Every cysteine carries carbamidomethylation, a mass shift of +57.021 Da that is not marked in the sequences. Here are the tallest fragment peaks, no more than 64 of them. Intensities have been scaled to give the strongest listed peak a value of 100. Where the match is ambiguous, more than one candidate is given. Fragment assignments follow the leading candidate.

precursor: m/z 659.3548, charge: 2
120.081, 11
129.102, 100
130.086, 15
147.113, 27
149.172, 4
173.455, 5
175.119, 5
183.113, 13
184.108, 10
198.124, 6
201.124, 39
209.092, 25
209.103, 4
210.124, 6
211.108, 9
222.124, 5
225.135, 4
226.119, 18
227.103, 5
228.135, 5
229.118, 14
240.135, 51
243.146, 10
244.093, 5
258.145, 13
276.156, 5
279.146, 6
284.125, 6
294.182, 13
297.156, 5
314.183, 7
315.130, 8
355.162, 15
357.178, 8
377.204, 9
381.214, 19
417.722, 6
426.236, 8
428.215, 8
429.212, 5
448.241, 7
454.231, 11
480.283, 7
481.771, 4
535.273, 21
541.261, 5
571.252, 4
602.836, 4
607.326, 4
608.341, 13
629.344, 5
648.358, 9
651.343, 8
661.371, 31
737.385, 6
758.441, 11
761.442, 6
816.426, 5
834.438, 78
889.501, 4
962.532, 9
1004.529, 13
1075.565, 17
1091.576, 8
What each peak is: y1 +K = 147.113 | y2 +E = 276.156 | y3 +T = 377.204 | y4 +A = 448.241 | y5 +S = 535.273 | y6 +I = 648.358 | y7 +L = 761.442 | y8 +Q = 889.501 | y9 +D = 1004.529 | y10 +A = 1075.565 | b2 +NK = 243.146 | b3 +A = 314.183 | b4 +D = 429.212 | y1-H2O = 129.102 | y1-NH3 = 130.086 | y2-H2O = 258.145 | b2-H2O = 225.135 | b2-NH3 = 226.119 | b3-NH3 = 297.156 | int. ADQ = 315.130 | int. DQL = 357.178 | int. ADQL = 428.215
Candidates, best first:
1) NKADQLISATEK	99%
Theoretical neutral mass: 1316.6936 Da
Error: +1.1 ppm
Intensity explained: 38%
Bond coverage: 10 of 11
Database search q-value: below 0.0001
Protein match: Chaperone protein DnaK (dnaK, Q8RH05)
Residues: 508-519
Taxon: Fusobacterium nucleatum
Residues the ladder does not order: N1-K2
Probable second peptide in the scan: EVEKPEGAVSFK, 2+, precursor 660.35. Ions: b2 = 229.118 | y2 = 294.182 | y3 = 381.214 | y4 = 480.283 | y6 = 608.341 | y7 = 737.385 | y8 = 834.438 | y9 = 962.532 | y10 = 1091.576

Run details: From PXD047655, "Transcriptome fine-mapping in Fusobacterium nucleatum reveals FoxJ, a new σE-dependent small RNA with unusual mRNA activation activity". The specimen is from Fusobacterium nucleatum subsp. nucleatum ATCC 23726. Sample conditions: strain: ATCC 23726; material: cells; genome: NZ_CP028109.1. Cleaved with trypsin. Acquired on Orbitrap Fusion with HCD.